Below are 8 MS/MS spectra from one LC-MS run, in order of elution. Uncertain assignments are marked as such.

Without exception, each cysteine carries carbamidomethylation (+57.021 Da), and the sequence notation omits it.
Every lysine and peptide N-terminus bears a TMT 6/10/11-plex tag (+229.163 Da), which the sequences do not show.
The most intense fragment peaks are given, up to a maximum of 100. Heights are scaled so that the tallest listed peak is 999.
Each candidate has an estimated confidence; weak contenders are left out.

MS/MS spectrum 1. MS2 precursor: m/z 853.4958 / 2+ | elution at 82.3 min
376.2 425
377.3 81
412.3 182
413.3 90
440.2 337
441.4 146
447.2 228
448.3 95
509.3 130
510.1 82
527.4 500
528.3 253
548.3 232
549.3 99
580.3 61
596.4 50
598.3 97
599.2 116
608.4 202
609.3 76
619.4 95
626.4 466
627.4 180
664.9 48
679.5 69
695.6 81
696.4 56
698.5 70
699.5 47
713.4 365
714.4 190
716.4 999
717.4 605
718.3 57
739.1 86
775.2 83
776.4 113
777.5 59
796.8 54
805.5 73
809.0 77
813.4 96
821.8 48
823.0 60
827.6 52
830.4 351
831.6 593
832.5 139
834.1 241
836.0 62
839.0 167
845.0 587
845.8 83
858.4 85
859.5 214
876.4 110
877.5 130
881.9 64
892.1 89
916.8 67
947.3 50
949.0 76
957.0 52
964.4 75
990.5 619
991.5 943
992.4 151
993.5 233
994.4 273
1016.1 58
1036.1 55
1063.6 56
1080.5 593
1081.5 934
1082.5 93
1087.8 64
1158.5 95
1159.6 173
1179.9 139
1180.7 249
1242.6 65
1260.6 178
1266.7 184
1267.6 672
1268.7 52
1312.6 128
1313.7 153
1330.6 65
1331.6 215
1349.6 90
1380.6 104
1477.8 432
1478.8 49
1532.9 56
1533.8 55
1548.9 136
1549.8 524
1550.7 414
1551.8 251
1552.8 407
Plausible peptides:
1. PISVSYNPATAK (confidence 99%)
Mods: only the fixed ones
Molecular formula: C72[13C]8H130N16[15N]2O22
Explained intensity: 42%
From protein: Carbonic anhydrase 1 (CA1, P00915)
Interpreted peaks: 716.4 -> y5 | 990.5 -> b7 | 717.4 -> y5+i | 1080.5 -> y8 | 527.4 -> b3 | 626.4 -> b4 | 376.2 -> y1 | 713.4 -> b5 | 830.4 -> y6 | 440.2 -> b2 | 993.5 -> y7 | 548.3 -> y3 | 447.2 -> y2 | 608.4 -> b4-H2O | 714.4 -> b5+i | 1266.7 -> y10 | 412.3 -> a2 | 627.4 -> b4+i | 1313.7 -> b11-NH3 | 509.3 -> b3-H2O | 1312.6 -> b11-H2O | 876.4 -> b6 | 549.3 -> y3+i | 598.3 -> a4 | 619.4 -> y4 | 448.3 -> y2+i | 1158.5 -> b9 | 858.4 -> b6-H2O | 377.3 -> y1+i | 698.5 -> y5-H2O | 1242.6 -> b10-NH3 | 1330.6 -> b11 | 1063.6 -> y8-NH3

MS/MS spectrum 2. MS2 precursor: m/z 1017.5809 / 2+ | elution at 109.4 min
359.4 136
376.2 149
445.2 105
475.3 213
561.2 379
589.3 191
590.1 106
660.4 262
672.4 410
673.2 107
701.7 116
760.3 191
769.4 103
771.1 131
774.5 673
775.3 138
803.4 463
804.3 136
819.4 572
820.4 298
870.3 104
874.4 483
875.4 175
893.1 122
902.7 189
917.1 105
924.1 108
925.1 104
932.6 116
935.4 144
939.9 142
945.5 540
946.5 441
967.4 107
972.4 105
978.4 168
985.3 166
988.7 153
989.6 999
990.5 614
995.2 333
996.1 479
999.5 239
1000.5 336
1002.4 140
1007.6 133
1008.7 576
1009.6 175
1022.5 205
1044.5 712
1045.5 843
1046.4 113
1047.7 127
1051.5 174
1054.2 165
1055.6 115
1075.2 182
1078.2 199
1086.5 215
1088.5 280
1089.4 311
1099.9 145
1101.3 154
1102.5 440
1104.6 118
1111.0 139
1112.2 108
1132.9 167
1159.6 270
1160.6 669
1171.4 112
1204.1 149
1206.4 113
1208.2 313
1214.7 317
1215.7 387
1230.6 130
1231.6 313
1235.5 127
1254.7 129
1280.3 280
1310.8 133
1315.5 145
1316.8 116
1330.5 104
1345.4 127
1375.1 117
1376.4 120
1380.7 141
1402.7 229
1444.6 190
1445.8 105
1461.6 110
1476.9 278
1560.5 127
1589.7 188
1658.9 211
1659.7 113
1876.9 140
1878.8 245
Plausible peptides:
1. QSLNMAAVGITENVK picked at isotope +1 (confidence 95%)
Mods: only the fixed ones
Molecular formula: C82[13C]8H155N21[15N]2O27S
Explained intensity: 33%
From protein: Guanine nucleotide exchange factor DBS (MCF2L, O15068)
Interpreted peaks: 989.6 -> y7 | 1044.5 -> b8 | 990.5 -> y7+i | 819.4 -> y5 | 945.5 -> b7 | 874.4 -> b6 | 803.4 -> b5 | 672.4 -> b4 | 1214.7 -> b10 | 820.4 -> y5+i | 1088.5 -> y8 | 1159.6 -> y9 | 475.3 -> y2 | 1658.9 -> y14-NH3 | 589.3 -> y3 | 1444.6 -> b12 | 875.4 -> b6+i | 376.2 -> y1 | 804.3 -> b5+i | 1230.6 -> y10 | 932.6 -> y6 | 673.2 -> b4+i | 445.2 -> b2 | 1445.8 -> b12+i

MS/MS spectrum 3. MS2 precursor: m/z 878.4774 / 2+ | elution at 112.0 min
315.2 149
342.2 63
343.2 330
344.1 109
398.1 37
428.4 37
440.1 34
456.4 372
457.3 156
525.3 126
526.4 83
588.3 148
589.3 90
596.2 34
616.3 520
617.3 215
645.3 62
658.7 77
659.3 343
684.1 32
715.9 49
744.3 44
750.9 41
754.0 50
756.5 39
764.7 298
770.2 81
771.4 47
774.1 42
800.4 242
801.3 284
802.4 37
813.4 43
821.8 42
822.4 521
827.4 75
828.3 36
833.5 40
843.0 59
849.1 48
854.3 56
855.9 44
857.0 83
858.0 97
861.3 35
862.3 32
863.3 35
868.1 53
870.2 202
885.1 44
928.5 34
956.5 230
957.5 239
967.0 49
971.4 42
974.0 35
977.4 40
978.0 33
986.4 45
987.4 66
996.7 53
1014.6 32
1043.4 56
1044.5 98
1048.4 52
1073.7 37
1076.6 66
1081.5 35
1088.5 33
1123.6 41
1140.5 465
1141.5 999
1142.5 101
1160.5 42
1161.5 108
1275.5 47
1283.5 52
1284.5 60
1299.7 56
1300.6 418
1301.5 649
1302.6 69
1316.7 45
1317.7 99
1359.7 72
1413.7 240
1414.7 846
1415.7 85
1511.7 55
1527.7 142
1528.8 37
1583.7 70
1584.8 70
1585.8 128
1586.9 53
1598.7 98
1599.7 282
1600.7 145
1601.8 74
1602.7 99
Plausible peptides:
1. ILCPGGEGFRPNPI (confidence 99%)
Mods: only the fixed ones
Molecular formula: C76[13C]4H127N20[15N]O21S
Explained intensity: 37%
From protein: Fibrillin-1 (FBN1, P35555)
Interpreted peaks: 616.3 -> b3 | 1140.5 -> y11 | 1300.6 -> y12 | 456.4 -> b2 | 659.3 -> b10²⁺ | 343.2 -> y3 or b1 | 800.4 -> y7 | 1413.7 -> y13 or b11 | 956.5 -> b7 | 617.3 -> b3+i | 870.2 -> p-NH3²⁺ | 457.3 -> b2+i | 315.2 -> a1 | 588.3 -> a3 | 1527.7 -> b12 | 827.4 -> b6 | 1043.4 -> y10 | 1299.7 -> b10-NH3 | 1283.5 -> y12-NH3 | 1316.7 -> b10 | 1160.5 -> b9 | 1123.6 -> y11-NH3 | 428.4 -> a2 | 1528.8 -> b12+i | 828.3 -> b6+i | 596.2 -> y5 | 928.5 -> a7 | 440.1 -> y4

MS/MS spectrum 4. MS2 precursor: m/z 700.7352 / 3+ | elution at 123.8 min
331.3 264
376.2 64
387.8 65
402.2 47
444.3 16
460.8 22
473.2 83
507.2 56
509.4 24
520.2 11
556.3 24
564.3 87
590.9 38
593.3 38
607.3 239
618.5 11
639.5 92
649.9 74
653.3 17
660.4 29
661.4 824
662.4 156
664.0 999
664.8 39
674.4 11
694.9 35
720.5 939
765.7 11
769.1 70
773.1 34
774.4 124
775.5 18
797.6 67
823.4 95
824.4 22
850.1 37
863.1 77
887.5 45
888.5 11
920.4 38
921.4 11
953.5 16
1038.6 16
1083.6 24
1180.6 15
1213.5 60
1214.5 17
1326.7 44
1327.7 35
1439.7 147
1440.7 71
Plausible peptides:
1. GDPGPP(ox)GPPPVILPGMK (confidence 70%)
2. something else (confidence 30%)
Interpreted peaks: 664.0 -> b12²⁺ | 720.5 -> b13²⁺ | 661.4 -> y4 | 331.3 -> y4²⁺ | 607.3 -> b11²⁺ | 662.4 -> y4+i | 1439.7 -> b13 | 774.4 -> y5 | 823.4 -> b7 | 639.5 -> y10²⁺ | 564.3 -> y3 | 863.1 -> b16²⁺ | 1440.7 -> b13+i | 769.1 -> b14²⁺ | 797.6 -> b15²⁺ | 387.8 -> y5²⁺ | 376.2 -> y1 | 1213.5 -> b11 | 507.2 -> y2 | 402.2 -> b2 | 887.5 -> y6 | 1326.7 -> b12 | 590.9 -> y9²⁺ | 920.4 -> b8 | 850.1 -> y15²⁺ | 1327.7 -> b12+i | 694.9 -> p-H2O³⁺ | 773.1 -> y13²⁺ | 556.3 -> b4 | 509.4 -> b9²⁺ | 1083.6 -> y8 | 460.8 -> b8²⁺ | 824.4 -> b7+i | 775.5 -> y5+i | 653.3 -> b5 | 1214.5 -> b11+i | 1180.6 -> y9 | 888.5 -> y6+i | 921.4 -> b8+i

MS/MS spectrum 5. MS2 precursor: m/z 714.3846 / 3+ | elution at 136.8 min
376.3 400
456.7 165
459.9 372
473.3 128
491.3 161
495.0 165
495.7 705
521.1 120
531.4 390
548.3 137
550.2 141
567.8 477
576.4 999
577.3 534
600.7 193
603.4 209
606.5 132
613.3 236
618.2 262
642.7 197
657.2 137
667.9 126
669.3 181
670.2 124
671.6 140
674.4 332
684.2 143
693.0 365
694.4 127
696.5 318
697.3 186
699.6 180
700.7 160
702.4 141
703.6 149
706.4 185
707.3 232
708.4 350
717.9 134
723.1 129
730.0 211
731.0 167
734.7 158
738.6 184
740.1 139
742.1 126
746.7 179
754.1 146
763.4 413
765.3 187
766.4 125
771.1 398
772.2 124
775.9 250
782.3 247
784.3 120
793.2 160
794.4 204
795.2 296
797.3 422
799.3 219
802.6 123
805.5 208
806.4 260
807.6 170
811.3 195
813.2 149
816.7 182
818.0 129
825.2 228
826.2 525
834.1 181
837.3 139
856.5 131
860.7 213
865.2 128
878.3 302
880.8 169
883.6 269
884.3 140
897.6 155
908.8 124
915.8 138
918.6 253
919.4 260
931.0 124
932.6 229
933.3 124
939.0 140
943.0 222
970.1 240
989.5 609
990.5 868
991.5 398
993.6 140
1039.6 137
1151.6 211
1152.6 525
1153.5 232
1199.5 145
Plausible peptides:
1. GN(deam)SIFGLAPM(ox)LSDTDK (confidence 40%)
2. GNSIFGLAPM(ox)LSDTDK picked at isotope +1 (confidence 40%)
3. GNSIFGLAP(ox)MLSDTDK picked at isotope +1 (confidence 10%)
From protein: Alkaline phosphatase, tissue-nonspecific isozyme (ALPL, P05186)
Interpreted peaks (best match): 576.4 -> y8²⁺ | 990.5 -> b8 | 495.7 -> b8²⁺ | 826.2 -> b14²⁺ | 376.3 -> y1 | 991.5 -> b8+i | 708.4 -> p-H2O³⁺ | 674.4 -> b11²⁺ | 883.6 -> b15²⁺ | 806.4 -> b6 | 919.4 -> b7 | 707.3 -> y4 | 1151.6 -> y8 | 794.4 -> y5 | 491.3 -> y2 | 717.9 -> b12²⁺

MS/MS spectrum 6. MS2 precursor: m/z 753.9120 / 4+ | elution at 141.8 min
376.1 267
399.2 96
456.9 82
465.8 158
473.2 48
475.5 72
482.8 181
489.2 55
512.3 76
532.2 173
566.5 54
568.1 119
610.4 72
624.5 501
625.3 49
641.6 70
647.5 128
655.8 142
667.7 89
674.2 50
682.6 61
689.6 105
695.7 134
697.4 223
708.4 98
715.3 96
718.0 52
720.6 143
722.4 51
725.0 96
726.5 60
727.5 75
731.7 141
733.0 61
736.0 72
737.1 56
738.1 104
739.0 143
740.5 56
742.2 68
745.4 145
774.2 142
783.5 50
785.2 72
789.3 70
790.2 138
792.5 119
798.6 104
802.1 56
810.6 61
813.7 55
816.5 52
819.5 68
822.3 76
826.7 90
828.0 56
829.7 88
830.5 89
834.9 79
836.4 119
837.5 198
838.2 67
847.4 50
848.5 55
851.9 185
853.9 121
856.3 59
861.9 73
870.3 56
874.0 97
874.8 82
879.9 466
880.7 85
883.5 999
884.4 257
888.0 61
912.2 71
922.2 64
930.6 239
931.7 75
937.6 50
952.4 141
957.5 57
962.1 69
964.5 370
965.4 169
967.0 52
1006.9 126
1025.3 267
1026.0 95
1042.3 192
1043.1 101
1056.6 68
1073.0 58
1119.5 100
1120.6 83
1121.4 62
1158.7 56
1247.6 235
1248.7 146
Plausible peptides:
1. GPQGQPGLP(ox)GLP(ox)GPMGPP(ox)GLP(ox)GIDGVK (confidence 50%)
2. GPQGQPGLP(ox)GLPGPM(ox)GPP(ox)GLP(ox)GIDGVK (confidence 10%)
3. something else (confidence 40%)
Interpreted peaks (best match): 883.5 -> y16²⁺ | 624.5 -> b11²⁺ | 964.5 -> b8 | 376.1 -> y1 | 1025.3 -> y19²⁺ | 930.6 -> y7 | 1247.6 -> b11 | 697.4 -> b5 | 1042.3 -> b20²⁺ | 851.9 -> b16²⁺ | 532.2 -> y3 | 965.4 -> b8+i | 465.8 -> y7²⁺ | 1248.7 -> b11+i | 655.8 -> y11²⁺ | 647.5 -> y4 | 798.6 -> y14²⁺ | 512.3 -> b3 | 931.7 -> y7+i | 1158.7 -> y22²⁺

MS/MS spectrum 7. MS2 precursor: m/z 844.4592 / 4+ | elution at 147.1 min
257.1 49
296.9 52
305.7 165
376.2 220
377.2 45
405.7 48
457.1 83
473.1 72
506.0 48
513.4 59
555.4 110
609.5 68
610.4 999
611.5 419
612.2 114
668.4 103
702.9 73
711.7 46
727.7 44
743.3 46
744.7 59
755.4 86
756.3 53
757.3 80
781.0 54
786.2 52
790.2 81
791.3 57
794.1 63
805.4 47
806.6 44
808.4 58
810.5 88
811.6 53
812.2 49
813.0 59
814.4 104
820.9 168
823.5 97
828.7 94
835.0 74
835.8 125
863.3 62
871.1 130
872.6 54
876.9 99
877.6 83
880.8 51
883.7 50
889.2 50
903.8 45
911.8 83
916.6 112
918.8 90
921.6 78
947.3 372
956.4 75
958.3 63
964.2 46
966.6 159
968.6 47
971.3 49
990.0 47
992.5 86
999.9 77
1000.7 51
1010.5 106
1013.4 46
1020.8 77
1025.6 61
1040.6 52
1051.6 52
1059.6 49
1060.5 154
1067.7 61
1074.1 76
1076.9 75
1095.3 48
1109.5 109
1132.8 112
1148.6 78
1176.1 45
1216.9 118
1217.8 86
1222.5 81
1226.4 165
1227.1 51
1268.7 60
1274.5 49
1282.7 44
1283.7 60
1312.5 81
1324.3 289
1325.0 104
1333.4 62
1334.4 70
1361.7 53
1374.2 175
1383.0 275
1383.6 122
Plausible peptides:
1. ENEGFGFVIISSLN(deam)RPESGSTITVPHK (confidence 55%)
2. ENEGFGFVIISSLNRPESGSTITVPHK picked at isotope +1 (confidence 30%)
From protein: Membrane-associated guanylate kinase, WW and PDZ domain-containing protein 2 (MAGI2, Q86UL8)
Interpreted peaks (best match): 610.4 -> y3 | 611.5 -> y3+i | 947.3 -> b15²⁺ | 1383.0 -> b24²⁺ | 376.2 -> y1 | 1374.2 -> b24-H2O²⁺ | 1226.4 -> b21²⁺ | 305.7 -> y3²⁺ | 1060.5 -> b17²⁺ | 1132.8 -> b19²⁺ | 555.4 -> b8²⁺ | 1109.5 -> b8 | 1010.5 -> b7 | 668.4 -> b10²⁺ | 876.9 -> y14²⁺ | 810.5 -> y5 | 992.5 -> b7-H2O | 1222.5 -> b9 | 473.1 -> b2 | 863.3 -> b6 | 513.4 -> y2 | 811.6 -> y5+i | 1176.1 -> b20²⁺ | 377.2 -> y1+i

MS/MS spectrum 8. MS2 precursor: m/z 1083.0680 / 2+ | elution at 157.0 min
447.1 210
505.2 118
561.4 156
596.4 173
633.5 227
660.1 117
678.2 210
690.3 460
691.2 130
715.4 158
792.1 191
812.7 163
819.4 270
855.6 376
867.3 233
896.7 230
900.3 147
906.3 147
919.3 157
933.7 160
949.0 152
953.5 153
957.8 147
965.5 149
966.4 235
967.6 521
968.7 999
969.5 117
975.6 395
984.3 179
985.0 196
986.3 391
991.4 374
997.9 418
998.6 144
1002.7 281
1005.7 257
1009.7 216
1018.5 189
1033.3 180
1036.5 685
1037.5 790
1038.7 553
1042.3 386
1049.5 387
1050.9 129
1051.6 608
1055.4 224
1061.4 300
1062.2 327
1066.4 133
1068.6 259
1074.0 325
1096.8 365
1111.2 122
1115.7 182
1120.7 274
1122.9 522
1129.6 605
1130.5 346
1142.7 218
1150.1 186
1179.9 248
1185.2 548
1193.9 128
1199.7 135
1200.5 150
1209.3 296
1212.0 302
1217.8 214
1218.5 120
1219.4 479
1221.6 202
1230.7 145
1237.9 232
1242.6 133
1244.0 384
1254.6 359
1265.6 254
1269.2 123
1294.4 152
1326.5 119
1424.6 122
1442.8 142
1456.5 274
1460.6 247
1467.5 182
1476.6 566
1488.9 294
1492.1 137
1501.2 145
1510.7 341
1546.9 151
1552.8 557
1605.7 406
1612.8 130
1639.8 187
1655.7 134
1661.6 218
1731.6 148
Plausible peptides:
1. WSGYSLLYFEGQEK (confidence 90%)
Mods: only the fixed ones
Molecular formula: C97[13C]8H151N19[15N]2O28
Explained intensity: 16%
From protein: Collagen alpha-2(IV) chain (COL4A2, P08572)
Interpreted peaks: 1036.5 -> b7 | 1129.6 -> y7 | 690.3 -> y4 | 1605.7 -> y11 | 1130.5 -> y7+i | 1074.0 -> p-H2O²⁺ | 819.4 -> y5 | 966.4 -> y6 | 1018.5 -> b7-H2O | 1442.8 -> y10 | 1199.7 -> b8 | 1242.6 -> y8 | 691.2 -> y4+i | 1424.6 -> y10-H2O | 505.2 -> y2

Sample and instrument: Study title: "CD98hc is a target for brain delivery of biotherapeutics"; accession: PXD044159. Species: Homo sapiens. Proteins were digested with trypsin. Fragmentation by CID; spectra measured on Orbitrap Fusion. Fragment tolerance: 0.5 m/z.